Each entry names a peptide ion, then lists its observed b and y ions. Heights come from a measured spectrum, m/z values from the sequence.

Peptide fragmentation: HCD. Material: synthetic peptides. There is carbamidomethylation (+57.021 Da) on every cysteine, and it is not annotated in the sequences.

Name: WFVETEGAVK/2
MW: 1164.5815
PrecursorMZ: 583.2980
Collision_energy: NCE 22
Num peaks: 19
147.113 9 y(1)
246.181 4 y(2)
317.218 2 y(3)
334.155 72 b(2)
374.240 7 y(4)
416.724 2 y(8)++
433.223 14 b(3)
490.258 2 y(9)++
503.282 6 y(5)
562.266 4 b(4)
604.330 15 y(6)
663.314 1 b(5)
733.373 36 y(7)
792.356 1 b(6)
832.441 100 y(8)
849.378 1 b(7)
920.415 1 b(8)
979.509 18 y(9)
1019.483 2 b(9)

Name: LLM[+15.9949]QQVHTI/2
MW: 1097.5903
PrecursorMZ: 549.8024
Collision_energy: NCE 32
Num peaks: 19
132.102 3 y(1)
227.175 52 b(2)
233.150 24 y(2)
370.208 61 y(3)
374.211 13 b(3)
433.731 5 b(7)++
436.718 32 y(7)++
469.277 24 y(4)
484.255 10 b(8)++
493.260 31 y(8)++
502.269 3 b(4)
597.336 21 y(5)
630.328 6 b(5)
725.394 41 y(6)
729.396 4 b(6)
866.455 3 b(7)
872.429 100 y(7)
967.503 4 b(8)
985.514 16 y(8)

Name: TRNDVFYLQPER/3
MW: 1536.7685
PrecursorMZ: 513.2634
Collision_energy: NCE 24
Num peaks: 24
175.119 8 y(1)
201.111 9 y(3)++
244.117 2 b(4)++
265.140 3 y(4)++
293.651 4 b(5)++
304.162 1 y(2)
321.682 7 y(5)++
367.185 4 b(6)++
401.214 100 y(3)
403.214 8 y(6)++
448.717 15 b(7)++
476.748 3 y(7)++
487.226 16 b(4)
505.259 10 b(8)++
529.273 61 y(4)
569.288 2 b(9)++
586.294 41 b(5)
642.357 49 y(5)
733.363 65 b(6)
805.420 31 y(6)
896.426 62 b(7)
952.489 10 y(7)
1009.510 17 b(8)
1137.569 3 b(9)

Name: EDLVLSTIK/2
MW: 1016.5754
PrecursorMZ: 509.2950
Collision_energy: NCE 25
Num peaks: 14
147.113 4 y(1)
245.077 15 b(2)
260.197 3 y(2)
330.718 4 y(6)++
358.161 10 b(3)
361.245 5 y(3)
387.260 4 y(7)++
448.277 35 y(4)
457.229 3 b(4)
561.361 100 y(5)
570.313 1 b(5)
660.429 36 y(6)
773.513 18 y(7)
888.540 4 y(8)